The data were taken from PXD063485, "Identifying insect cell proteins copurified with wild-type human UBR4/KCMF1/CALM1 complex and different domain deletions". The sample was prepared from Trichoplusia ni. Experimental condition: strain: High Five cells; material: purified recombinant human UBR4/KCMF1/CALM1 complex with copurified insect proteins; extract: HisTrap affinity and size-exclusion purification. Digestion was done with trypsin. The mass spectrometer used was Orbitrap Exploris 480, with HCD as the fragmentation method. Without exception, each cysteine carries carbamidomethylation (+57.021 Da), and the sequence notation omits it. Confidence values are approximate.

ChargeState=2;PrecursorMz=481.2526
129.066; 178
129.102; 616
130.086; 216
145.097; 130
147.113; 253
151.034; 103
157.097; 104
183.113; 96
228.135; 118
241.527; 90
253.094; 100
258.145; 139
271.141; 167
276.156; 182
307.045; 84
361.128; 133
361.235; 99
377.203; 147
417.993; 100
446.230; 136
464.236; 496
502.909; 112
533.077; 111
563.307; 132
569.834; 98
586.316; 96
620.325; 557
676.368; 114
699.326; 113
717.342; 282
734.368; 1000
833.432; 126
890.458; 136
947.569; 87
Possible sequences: {"AGVNGVSTEK": "99%"}
PTMs: none
Theoretical neutral mass: 960.4876 Da
Precursor mass error: +3.1 ppm
Cleavages seen: 9 of 9
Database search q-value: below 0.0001
Protein's organism: Trichoplusia ni
Residues whose order the peaks leave open: none
Peaks accounted for:
129.066 → b2
129.102 → y1-H2O
130.086 → y1-NH3
147.113 → y1
157.097 → internal-GV
228.135 → b3
258.145 → y2-H2O
271.141 → internal-GVN
276.156 → y2
377.203 → y3
464.236 → y4
563.307 → y5
620.325 → y6
717.342 → y7-NH3
734.368 → y7
833.432 → y8
890.458 → y9